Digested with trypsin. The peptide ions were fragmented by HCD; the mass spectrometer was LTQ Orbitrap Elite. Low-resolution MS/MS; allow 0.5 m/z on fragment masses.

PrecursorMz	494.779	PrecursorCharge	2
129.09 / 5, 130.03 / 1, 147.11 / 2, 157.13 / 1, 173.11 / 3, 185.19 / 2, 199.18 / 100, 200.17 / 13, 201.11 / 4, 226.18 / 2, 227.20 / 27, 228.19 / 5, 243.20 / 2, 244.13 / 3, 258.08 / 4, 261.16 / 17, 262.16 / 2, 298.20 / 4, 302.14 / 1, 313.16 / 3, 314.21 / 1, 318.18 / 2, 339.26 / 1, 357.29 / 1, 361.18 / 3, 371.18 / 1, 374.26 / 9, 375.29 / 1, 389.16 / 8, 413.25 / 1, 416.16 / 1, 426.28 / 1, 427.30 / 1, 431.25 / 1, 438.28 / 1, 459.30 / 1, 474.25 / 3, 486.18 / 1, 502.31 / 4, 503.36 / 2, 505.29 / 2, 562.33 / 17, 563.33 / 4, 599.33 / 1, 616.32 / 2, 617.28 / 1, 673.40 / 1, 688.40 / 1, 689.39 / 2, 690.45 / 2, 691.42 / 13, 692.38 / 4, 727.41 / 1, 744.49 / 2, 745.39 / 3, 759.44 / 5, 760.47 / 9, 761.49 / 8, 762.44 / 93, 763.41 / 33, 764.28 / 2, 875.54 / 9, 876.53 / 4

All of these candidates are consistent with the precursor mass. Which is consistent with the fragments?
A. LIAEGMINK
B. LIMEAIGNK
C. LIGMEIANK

Final answer: A, LIAEGMINK. Series b and y, matched ions: 12 for A, 9 for B and 6 for C.

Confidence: 99%
Ion assignments:
129.09 y1-H2O
147.11 y1
199.18 a2
227.20 b2
244.13 y2-NH3
261.16 y2
298.20 b3
374.26 y3
375.29 y3 iso1
562.33 y5
563.33 y5 iso1
691.42 y6
692.38 y6 iso1
745.39 y7-NH3
762.44 y7
763.41 y7 iso1
875.54 y8
876.53 y8 iso1